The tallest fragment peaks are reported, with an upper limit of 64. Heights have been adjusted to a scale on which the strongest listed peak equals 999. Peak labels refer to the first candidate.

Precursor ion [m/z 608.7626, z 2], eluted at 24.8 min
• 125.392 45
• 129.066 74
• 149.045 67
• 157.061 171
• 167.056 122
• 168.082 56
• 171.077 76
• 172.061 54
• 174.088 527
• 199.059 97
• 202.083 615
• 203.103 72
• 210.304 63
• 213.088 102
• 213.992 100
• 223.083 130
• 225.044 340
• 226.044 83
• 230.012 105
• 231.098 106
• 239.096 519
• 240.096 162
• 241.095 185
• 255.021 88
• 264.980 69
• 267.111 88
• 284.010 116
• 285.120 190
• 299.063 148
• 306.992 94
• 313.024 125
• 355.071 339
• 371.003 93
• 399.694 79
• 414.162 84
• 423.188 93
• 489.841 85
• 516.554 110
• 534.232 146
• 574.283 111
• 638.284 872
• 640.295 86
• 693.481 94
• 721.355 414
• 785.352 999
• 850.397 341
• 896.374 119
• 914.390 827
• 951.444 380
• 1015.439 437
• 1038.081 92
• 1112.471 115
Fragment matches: 174.09 a2, 202.08 b2, 203.10 int TE-CO, 213.09 int TE-H2O, 231.10 int TE, 285.12 b3-H2O, 414.16 b4-H2O, 423.19 y3, 534.23 y4-NH3, 574.28 y5-CH4SO, 638.28 y5, 721.36 y6-CH4SO, 785.35 y6, 850.40 y7-CH4SO, 896.37 y7-H2O, 914.39 y7, 951.44 y8-CH4SO, 1015.44 y8
Plausible peptides: {"NSTEFSQM[Oxidation]EK": "99%"}
PTMs: oxidation on M8
Formula: C49H77N13O21S
Calculated mass: 1215.5078 Da
Error: +2.4 ppm
Explained intensity: 60%
From protein: Nucleolar protein 8 (NOL8, Q76FK4)
Protein positions: 396-405
Protein's organism: Homo sapiens

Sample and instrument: Sample origin: Homo sapiens. The peptides come from proteins digested with trypsin. The fragments were produced by HCD.